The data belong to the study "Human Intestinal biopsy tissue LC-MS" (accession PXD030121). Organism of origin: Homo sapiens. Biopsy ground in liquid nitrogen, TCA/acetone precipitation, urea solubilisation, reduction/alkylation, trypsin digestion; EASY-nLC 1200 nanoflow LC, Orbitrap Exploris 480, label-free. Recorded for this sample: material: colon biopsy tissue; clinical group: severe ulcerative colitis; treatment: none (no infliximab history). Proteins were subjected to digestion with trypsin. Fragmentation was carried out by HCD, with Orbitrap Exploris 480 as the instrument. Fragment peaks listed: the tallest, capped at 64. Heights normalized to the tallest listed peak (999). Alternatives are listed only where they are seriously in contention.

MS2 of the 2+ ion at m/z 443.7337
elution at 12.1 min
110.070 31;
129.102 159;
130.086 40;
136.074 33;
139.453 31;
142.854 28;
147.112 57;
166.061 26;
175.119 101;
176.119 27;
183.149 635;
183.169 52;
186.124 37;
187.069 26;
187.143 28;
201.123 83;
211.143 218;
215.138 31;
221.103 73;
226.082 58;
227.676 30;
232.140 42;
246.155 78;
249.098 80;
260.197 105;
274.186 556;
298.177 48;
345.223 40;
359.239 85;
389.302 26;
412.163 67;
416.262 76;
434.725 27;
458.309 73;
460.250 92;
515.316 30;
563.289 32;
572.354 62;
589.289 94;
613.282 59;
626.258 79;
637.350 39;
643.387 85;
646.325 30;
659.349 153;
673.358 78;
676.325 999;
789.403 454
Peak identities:
175.119 y1 +R
274.186 y2 +V
460.250 y4 +AD
589.289 y5 +E
676.325 y6 +S
789.403 y7 +L
211.143 b2 +PL
298.177 b3 +S
613.282 b6 +EAD
183.149 a2
434.725 precursor-H2O 2+
187.069 int AD
201.123 int LS
Candidate sequences:
  PLSEADVR | 99%
PTMs: none
Molecular formula: C37H63N11O14
Calculated mass: 885.4556 Da
Explained intensity: 63%
Cleavages seen: 6 of 7
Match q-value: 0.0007
Organism: Homo sapiens
Residues whose order the peaks leave open: A5-D6